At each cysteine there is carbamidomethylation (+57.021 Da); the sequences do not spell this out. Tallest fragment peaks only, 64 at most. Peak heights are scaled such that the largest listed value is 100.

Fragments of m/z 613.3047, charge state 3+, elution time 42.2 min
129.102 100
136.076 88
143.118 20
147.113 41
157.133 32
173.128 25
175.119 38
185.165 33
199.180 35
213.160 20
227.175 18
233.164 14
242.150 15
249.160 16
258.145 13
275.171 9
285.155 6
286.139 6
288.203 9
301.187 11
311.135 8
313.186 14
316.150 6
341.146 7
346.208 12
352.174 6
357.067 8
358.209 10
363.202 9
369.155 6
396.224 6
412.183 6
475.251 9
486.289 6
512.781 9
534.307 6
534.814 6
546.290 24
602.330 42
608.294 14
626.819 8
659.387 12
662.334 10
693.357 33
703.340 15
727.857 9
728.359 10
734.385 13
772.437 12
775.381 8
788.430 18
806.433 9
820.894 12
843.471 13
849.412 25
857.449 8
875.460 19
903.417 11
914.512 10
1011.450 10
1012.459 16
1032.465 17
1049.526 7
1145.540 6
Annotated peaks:
- 129.102: y1-18
- 136.076: Imm-Y
- 147.113: y1
- 258.145: y2-17
- 275.171: y2
- 341.146: internal-PNE
- 346.208: y3
- 352.174: b6^2
- 363.202: b3
- 412.183: internal-PNEA
- 475.251: y4
- 546.290: y5
- 693.357: y6
- 703.340: b6
- 788.430: y7-18
- 806.433: y7
- 903.417: b8
- 1032.465: b9
- 1145.540: b10
Best match: KAYPNEAEELFAEAQK
Conf.: 0.99
Modified residues: none; Elemental formula: C82H124N20O28; Calculated monoisotopic mass: 1836.8894 Da; Neutral mass: 1836.892 Da
Likely co-fragmented peptide: FRELLESLDAECVKK, charge 3, m/z 612.99; its peaks: y4 534.307, b5 659.387, y6 734.385, y7 849.412, b7 875.460, y9 1049.526

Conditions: Digestion: trypsin. The experiment used Q Exactive HF as its mass spectrometer.